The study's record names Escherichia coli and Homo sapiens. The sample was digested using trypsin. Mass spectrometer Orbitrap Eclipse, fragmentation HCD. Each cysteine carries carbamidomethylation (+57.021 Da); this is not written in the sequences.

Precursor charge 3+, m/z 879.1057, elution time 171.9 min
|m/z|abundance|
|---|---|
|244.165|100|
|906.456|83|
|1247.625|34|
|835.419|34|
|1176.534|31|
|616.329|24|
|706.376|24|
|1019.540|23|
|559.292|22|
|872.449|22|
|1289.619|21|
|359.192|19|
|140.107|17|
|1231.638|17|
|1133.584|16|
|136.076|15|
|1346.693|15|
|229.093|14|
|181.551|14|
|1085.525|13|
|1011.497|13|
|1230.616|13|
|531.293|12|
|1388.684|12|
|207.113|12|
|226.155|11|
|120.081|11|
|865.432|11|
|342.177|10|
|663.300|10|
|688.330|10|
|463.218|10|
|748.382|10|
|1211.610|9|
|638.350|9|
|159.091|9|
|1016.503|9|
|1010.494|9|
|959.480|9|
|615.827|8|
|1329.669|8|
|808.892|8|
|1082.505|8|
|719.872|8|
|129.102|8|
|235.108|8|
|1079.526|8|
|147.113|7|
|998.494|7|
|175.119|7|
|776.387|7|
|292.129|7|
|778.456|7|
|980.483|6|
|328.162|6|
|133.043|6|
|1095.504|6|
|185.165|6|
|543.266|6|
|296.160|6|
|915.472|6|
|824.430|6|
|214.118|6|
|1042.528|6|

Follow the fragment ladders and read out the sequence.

The precursor, m/z 879.1057 with charge state 3+, has neutral mass 2634.295 Da.

y ions: C-terminus first, starting mass water plus a proton (19.018):
y1 147.113: +128.095 = K
y2 244.165: +97.052 = P
y3 359.192: +115.027 = D
y? 706.376: +347.184 = a stretch that the mass alone does not identify
y? 835.419: +129.043 = E
y? 906.456: +71.037 = A
y? 1019.540: +113.084 = L/I
y? 1133.584: +114.044 = N
y? 1247.625: +114.041 = N
y? 1346.693: +99.068 = V
Interval from the last y ion to the full peptide (MH+): 1288.61 = a stretch that the mass alone does not identify

b ions: N-terminus first, starting mass one proton (1.007):
b2 235.108: +234.101 = a gap consistent with A + Y, or F + S, or H + P
b3 292.129: +57.021 = G
b? 559.292: +267.163 = a stretch that the mass alone does not identify
b? 688.330: +129.038 = E
b? 872.449: +184.119 = a gap consistent with A + L/I
b? 959.480: +87.031 = S
b? 1016.503: +57.023 = G
b? 1176.534: +160.031 = C(+57.02)
b? 1289.619: +113.085 = L/I
b? 1388.684: +99.065 = V

The steps fix <234.101>G<267.163>E<184.119>SGCLVNNLAE<347.184>DPK, where a mass stands for residues that they leave open. I and L are not distinguished.

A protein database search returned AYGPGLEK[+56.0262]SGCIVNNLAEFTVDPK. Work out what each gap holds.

The gap of 234.101 is AY, calculated 234.100.
The gap of 267.163 is PGL, calculated 267.158.
The gap of 184.119 is K[+56.0262], calculated 184.121.
The gap of 347.184 is FTV, calculated 347.185.
Calculated mass 2634.300 Da; observed 2634.295 Da.

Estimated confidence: strong, 85%
Identified fragments: 147.113 y(1), 244.165 y(2), 359.192 y(3), 706.376 y(6), 835.419 y(7), 906.456 y(8), 1019.540 y(9), 1133.584 y(10), 1247.625 y(11), 1346.693 y(12), 235.108 b(2), 292.129 b(3), 559.292 b(6), 688.330 b(7), 872.449 b(8), 959.480 b(9), 1016.503 b(10), 1176.534 b(11), 1289.619 b(12), 1388.684 b(13), 808.892 b(15)^2, 865.432 b(16)^2, 129.102 y(1)-18, 226.155 y(2)-18, 1329.669 y(12)-17, 998.494 b(10)-18, 207.113 a(2), 531.293 a(6), 214.118 internal VN, 229.093 internal NN, 328.162 internal VNN, 342.177 internal NNL, 463.218 internal FTVD, 120.081 immonium F, 133.043 immonium C(cam), 136.076 immonium Y